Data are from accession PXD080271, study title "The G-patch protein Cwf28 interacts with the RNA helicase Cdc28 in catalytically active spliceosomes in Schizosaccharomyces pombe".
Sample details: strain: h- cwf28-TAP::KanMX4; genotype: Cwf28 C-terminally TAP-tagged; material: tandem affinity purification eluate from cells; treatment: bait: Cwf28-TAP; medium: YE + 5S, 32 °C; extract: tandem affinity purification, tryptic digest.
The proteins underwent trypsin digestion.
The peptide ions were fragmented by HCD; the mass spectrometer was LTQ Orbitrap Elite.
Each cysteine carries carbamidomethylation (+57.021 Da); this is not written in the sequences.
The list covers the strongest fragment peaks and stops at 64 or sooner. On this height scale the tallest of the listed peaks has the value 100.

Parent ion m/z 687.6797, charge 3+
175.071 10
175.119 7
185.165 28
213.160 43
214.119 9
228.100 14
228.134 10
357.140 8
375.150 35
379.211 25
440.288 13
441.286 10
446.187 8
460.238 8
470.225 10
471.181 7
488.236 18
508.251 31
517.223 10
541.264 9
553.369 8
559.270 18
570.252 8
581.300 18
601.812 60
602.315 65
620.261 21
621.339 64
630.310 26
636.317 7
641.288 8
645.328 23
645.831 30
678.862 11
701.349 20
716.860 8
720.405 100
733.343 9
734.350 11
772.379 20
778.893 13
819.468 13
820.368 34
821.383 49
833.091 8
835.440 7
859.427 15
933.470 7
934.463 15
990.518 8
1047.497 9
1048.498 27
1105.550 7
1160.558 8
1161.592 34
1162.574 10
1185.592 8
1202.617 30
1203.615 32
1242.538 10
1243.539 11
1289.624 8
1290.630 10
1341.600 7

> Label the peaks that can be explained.
175.119 -> y1 +R | 379.211 -> y3 +GF | 508.251 -> y4 +E | 621.339 -> y5 +I | 720.405 -> y6 +V | 819.468 -> y7 +V | 1105.550 -> y10 +DGN | 1202.617 -> y11 +P | 601.812 -> y11++ | 645.328 -> y12++ +S | 175.071 -> b2 +SS | 375.150 -> b4 +AE | 488.236 -> b5 +I | 559.270 -> b6 +A | 630.310 -> b7 +A | 701.349 -> b8 +A | 772.379 -> b9 +A | 859.427 -> b10 +S | 1242.538 -> b14 | 1185.592 -> y11-NH3 | 636.317 -> y12-H2O++ | 778.893 -> y16-NH3++ | 835.440 -> y17-NH3++ | 228.100 -> b3-H2O | 357.140 -> b4-H2O | 470.225 -> b5-H2O | 541.264 -> b6-H2O | 460.238 -> a5 | 602.315 -> a7 | 214.119 -> internal-NV | 645.831 -> y12++ isotope | 1203.615 -> y11 isotope | 1243.539 -> b14 isotope

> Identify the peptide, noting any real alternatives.
SSAEIAAAASPDGNVVIEGFR
Est. probability: 99%
Likely co-fragmented peptide: LVLNISLGESGDR, 2+, precursor 686.87. Ions: 213.160 -> b2 | 440.288 -> b4 | 553.369 -> b5 | 620.261 -> y6 | 733.343 -> y7